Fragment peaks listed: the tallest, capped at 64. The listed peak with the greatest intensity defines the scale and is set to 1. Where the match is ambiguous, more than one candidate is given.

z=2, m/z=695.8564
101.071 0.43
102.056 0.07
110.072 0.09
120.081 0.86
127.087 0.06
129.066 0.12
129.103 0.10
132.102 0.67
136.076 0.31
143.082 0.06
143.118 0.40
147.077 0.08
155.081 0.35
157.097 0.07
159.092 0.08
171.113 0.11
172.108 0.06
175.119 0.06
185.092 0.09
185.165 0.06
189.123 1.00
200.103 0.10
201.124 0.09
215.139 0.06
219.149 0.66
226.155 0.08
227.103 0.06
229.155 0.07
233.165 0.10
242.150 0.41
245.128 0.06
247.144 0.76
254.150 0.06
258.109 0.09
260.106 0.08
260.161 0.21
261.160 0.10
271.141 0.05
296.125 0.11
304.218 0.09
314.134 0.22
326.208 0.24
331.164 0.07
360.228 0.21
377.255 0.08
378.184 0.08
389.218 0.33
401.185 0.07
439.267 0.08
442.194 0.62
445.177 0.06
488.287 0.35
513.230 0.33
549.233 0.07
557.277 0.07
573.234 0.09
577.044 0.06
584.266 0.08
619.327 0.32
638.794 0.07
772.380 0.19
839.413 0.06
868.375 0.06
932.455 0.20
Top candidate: VFLQMPSEQAAGL
Match probability: 99%
Mods: none; Formula: C62H99N15O19S; Intensity explained: 74%; Cleavage: one end was not made by the enzyme
Assignments:
mz,ion
101.07,immonium Q
102.06,immonium E
120.08,immonium F
129.07,internal-AG
132.10,y1
143.08,internal-AA
157.10,internal-PS-CO
171.11,y2-H2O
172.11,internal-QA-CO
185.09,internal-PS
189.12,y2
200.10,internal-QA
219.15,a2
233.17,internal-FL-CO
242.15,y3-H2O
247.14,b2
258.11,internal-EQ
260.11,internal-QM
260.16,y3
261.16,internal-FL
271.14,internal-QAA
296.13,internal-PSE-H2O
314.13,internal-PSE
360.23,b3
389.22,internal-FLQ
442.19,internal-PSEQ
445.18,internal-MPSE
488.29,b4
513.23,internal-PSEQA
584.27,internal-PSEQAA
619.33,b5
772.38,y8
932.46,b8

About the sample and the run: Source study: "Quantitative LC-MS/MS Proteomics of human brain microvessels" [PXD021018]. The sample comes from Homo sapiens. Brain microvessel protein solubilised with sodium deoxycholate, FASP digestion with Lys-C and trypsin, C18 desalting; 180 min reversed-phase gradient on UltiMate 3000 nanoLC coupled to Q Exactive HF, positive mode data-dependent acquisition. Experimental condition: material: brain microvessels; extract: tryptic peptides (FASP). Digest: trypsin. Acquisition details: instrument Q Exactive HF, fragmentation HCD.